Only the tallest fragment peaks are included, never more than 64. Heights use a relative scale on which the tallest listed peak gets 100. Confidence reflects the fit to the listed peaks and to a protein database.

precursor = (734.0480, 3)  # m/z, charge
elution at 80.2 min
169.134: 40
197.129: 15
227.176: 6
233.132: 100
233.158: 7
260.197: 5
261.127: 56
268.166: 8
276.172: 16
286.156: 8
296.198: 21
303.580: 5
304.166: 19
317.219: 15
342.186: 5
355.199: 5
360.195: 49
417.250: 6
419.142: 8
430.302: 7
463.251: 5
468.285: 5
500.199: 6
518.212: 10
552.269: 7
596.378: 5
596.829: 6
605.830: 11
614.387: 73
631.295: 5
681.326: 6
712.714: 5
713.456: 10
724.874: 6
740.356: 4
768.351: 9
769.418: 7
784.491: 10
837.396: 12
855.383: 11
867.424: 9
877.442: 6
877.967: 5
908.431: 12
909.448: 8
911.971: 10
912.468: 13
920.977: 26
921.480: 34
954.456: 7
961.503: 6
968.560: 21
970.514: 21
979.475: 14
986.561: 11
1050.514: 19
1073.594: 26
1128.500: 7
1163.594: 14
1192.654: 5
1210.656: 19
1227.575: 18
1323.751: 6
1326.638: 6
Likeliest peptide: M(+15.99)LVSSEDVLHSW(+15.99)AVPSLGLK [90%]
Modifications: oxidation on M1 and oxidation on W12
Monoisotopic mass: 2199.1246 Da
Error: -1.1 ppm
Bonds covered: 13 of 19
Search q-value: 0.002
Neutral mass: 2199.122 Da
Order not fixed by the main ion series: M1-L2, S4-E6, D7-V8, P15-S16, L19-K20
Interpreted peaks: {"b2-CH4SO": 197.129, "a2": 233.132, "y2": 260.197, "b2": 261.127, "int(AVP)": 268.166, "b3-CH4SO": 296.198, "y3": 317.219, "b3-H2O": 342.186, "int(AVPS)": 355.199, "b3": 360.195, "int(SSED)": 419.142, "y4": 430.302, "int(PSLGL)": 468.285, "y6-H2O": 596.378, "y11-H2O^2": 596.829, "y11^2": 605.830, "y6": 614.387, "precursor-CH4SO^3": 712.714, "y7": 713.456, "y14^2": 769.418, "y8": 784.491, "y17-H2O^2": 911.971, "y17-NH3^2": 912.468, "y17^2": 920.977, "y17^2 M+1": 921.480, "y18-H2O^2": 961.503, "y9-H2O": 968.560, "y18^2": 970.514, "y9": 986.561, "y10": 1073.594, "y11-H2O": 1192.654, "y11": 1210.656, "y12": 1323.751}

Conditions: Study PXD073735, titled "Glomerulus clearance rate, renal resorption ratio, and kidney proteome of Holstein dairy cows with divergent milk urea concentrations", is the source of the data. Organism of origin: Bos taurus. Recorded for this sample: strain: German Holstein; material: kidney cortex and medulla; medium: total mixed ration, 15% crude protein. Peptides were produced with trypsin as the protease. The instrument in this experiment was Q Exactive HF.